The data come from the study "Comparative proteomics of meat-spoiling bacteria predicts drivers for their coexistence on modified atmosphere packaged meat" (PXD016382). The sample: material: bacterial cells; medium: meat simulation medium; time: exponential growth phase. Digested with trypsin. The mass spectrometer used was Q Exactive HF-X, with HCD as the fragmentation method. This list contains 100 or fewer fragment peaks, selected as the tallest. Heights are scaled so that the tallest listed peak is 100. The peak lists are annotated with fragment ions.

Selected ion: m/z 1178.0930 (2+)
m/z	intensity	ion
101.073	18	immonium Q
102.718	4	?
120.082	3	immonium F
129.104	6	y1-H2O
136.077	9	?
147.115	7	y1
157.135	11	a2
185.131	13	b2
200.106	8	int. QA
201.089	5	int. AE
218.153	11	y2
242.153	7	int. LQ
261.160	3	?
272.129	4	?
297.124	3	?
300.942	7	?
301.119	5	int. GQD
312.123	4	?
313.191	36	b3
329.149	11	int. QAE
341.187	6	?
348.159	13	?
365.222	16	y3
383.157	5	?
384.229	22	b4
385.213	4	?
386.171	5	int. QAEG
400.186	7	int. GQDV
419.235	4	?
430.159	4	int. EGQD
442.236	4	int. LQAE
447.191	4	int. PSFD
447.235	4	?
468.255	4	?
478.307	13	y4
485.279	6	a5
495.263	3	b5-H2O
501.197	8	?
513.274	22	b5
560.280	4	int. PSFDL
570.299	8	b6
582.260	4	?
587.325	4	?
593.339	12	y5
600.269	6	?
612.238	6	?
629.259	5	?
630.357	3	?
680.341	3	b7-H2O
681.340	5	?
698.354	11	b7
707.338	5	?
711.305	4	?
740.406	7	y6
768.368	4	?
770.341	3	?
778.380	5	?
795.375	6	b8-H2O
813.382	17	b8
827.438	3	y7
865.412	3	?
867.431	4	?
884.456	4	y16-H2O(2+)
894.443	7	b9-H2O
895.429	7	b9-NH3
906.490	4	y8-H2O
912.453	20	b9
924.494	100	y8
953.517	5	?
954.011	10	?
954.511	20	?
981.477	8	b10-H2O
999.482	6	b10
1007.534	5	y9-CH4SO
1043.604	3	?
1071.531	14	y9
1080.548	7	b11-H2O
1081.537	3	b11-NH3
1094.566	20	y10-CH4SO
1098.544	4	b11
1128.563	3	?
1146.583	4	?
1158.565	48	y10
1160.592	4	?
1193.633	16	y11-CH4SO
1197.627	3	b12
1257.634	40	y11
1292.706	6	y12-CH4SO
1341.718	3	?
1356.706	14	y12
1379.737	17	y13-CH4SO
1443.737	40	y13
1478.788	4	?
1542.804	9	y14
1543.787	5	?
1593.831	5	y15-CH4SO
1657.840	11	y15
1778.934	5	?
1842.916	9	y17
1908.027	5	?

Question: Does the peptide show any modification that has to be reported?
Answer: Yes. Modification(s): oxidation on M14.

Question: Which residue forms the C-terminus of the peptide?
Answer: Lysine (K).

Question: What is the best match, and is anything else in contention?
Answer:
* ALQAEGQDVSVVSM(ox)PSFDLFAK - very high

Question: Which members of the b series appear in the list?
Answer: b2, b3, b4, b5, b6, b7, b8, b9, b10, b11 and b12.